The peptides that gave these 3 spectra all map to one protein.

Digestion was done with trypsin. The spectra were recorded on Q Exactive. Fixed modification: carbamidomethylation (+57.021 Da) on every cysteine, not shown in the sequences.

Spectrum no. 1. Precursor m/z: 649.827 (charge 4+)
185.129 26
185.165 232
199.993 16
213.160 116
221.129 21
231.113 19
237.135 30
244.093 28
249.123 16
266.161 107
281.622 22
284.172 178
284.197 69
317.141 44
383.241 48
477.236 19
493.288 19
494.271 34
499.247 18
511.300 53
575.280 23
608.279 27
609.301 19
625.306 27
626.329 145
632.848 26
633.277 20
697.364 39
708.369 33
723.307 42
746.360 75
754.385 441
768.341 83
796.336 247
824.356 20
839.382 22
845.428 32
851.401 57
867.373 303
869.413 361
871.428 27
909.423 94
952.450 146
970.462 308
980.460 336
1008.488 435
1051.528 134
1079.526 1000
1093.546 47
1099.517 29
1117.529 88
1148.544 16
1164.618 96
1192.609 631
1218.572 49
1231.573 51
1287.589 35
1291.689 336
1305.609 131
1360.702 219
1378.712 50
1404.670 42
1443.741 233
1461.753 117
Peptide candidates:
* VIAYHETGHALVSTFTDGADQVHK: very high
Fragment ions: 1079.526: b10, 1192.609: b11, 754.385: y7, 1008.488: b9, 869.413: y8, 1291.689: b12, 970.462: y9, 185.165: a2, 1360.702: b13-H2O, 284.172: y2, 952.450: y9-H2O, 626.329: y5, 1051.528: a10, 1305.609: y12, 1461.753: b14-H2O, 213.160: b2, 266.161: y2-H2O, 1164.618: a11, 1117.529: y10, 284.197: b3, 851.401: y8-H2O, 511.300: y4, 1378.712: b13, 1218.572: y11, 383.241: y3, 1404.670: y13, 697.364: y6, 1287.589: y12-H2O, 494.271: y4-NH3, 237.135: internal VH, 1099.517: y10-H2O, 244.093: internal DQ, 871.428: b8, 185.129: internal IA, 221.129: internal TF-CO, 493.288: y4-H2O, 609.301: y5-NH3, 231.113: internal TF-H2O, 1148.544: b22-NH3 2+, 249.123: internal TF

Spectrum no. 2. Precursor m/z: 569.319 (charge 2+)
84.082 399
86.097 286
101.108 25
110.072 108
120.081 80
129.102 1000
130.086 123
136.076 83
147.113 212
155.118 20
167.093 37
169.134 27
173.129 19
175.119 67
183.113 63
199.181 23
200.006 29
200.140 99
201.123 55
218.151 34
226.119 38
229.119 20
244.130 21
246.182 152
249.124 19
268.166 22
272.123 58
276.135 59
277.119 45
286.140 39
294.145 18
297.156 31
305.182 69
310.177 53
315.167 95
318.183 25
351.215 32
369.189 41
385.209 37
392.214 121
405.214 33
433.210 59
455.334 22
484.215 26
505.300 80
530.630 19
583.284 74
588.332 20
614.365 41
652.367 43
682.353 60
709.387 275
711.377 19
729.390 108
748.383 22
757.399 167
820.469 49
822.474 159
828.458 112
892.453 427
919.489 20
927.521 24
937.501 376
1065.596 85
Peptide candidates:
* [Gln->pyro-Glu]-QVVVDRPDVK: high
Fragment ions: 129.102: y1-H2O, 892.453: b8, 84.082: K-NH3 immonium, 147.113: y1, 246.182: y2, 130.086: y1-NH3, 392.214: b4-NH3, 828.458: y7, 729.390: y6, 183.113: a2, 310.177: b3, 369.189: internal DRP, 614.365: y5, 484.215: internal DRPD, 101.108: K immonium, 927.521: y8, 711.377: y6-H2O
Probably mixed in: AKDLGFLSSAK [z=2] - 200.140: b2, 218.151: y2, 305.182: y3, 315.167: b3, 505.300: y5, 652.367: y6, 709.387: y7, 822.474: y8, 919.489: b9, 937.501: y9, 1065.596: y10

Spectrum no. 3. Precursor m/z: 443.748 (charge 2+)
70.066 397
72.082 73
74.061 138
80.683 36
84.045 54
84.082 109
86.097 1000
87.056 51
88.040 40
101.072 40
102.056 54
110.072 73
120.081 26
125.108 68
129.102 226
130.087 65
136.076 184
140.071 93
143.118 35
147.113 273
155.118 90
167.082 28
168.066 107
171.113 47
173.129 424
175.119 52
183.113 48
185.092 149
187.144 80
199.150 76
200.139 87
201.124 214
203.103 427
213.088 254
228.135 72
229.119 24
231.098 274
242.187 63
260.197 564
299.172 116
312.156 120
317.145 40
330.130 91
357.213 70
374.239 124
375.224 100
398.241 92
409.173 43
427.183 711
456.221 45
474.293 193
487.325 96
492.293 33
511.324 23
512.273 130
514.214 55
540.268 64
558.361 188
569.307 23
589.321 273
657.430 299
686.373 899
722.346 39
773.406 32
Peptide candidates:
* LSPDVDLK: very high
Fragment ions: 86.097: L/I immonium, 686.373: y6, 427.183: internal PDVD, 260.197: y2, 173.129: a2, 70.066: P immonium, 147.113: y1, 589.321: y5, 213.088: internal PD, 129.102: y1-H2O, 201.124: b2, 474.293: y4, 185.092: internal SP, 512.273: b5, 312.156: internal PDV, 84.082: K-NH3 immonium, 375.224: y3, 330.130: internal DVD, 72.082: V immonium, 357.213: y3-H2O, 130.087: y1-NH3, 540.268: internal PDVDL, 242.187: y2-H2O, 183.113: b2-H2O, 88.040: D immonium, 773.406: y7, 167.082: internal SP-H2O, 229.119: internal DL
Probably mixed in: TEVALNIK [z=2] - 231.098: b2, 374.239: y3, 487.325: y4, 558.361: y5, 657.430: y6

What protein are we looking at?
ATP-dependent zinc metalloprotease FtsH (ftsH, A0A0B7GPU4, Treponema phagedenis).

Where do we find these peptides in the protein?
QVVVDRPDVK (368-377), LSPDVDLK (392-399), VIAYHETGHALVSTFTDGADQVHK (462-485).

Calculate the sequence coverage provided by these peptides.
The peptides cover 42 of the 678 residues, i.e. 6%.